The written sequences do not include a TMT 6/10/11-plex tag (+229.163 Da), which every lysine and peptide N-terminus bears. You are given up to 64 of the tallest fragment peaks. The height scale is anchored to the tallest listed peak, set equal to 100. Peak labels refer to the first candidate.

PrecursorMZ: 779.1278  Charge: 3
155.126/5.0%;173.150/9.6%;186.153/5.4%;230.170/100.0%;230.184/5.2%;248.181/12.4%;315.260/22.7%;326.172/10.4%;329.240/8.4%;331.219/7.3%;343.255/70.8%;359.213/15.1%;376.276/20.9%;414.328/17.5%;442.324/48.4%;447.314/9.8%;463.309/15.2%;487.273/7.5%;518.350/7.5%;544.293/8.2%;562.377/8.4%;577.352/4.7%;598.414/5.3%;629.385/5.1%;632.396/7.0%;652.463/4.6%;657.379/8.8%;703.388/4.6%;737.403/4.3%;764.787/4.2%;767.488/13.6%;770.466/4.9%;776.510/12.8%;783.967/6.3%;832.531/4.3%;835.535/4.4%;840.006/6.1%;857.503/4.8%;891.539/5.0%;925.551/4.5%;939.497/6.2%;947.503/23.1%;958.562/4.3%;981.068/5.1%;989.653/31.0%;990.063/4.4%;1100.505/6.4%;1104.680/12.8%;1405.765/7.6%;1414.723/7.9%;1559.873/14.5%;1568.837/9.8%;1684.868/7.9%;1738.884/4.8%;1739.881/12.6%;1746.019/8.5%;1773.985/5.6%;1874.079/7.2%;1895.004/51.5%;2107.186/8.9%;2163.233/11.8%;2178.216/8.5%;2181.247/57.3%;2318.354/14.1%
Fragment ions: 376.276 (y1) | 463.309 (y2) | 562.377 (y3) | 776.510 (y5) | 891.539 (y6) | 840.006 (y11²⁺) | 359.213 (b1) | 487.273 (b2) | 544.293 (b3) | 657.379 (b4) | 770.466 (b5) | 857.503 (b6) | 1559.873 (b10) | 331.219 (a1) | 629.385 (a4) | 230.170 (tag ion)
Best hit: EQGLLSTEKDTLVSK, probability 0.99
Chemical formula: C94[13C]12H182N21[15N]3O33 | Calculated monoisotopic mass: 2334.3615 Da | Error: +0.0 ppm | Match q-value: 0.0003 | Observed mass: 2334.362 Da | Order not fixed by the main ion series: T7-K9, T11-L12

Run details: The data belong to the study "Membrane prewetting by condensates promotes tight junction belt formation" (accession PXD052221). Origin (species): Canis lupus familiaris. Experimental condition: strain: MDCK-II. Protease: trypsin. Instrument | Orbitrap Fusion Lumos.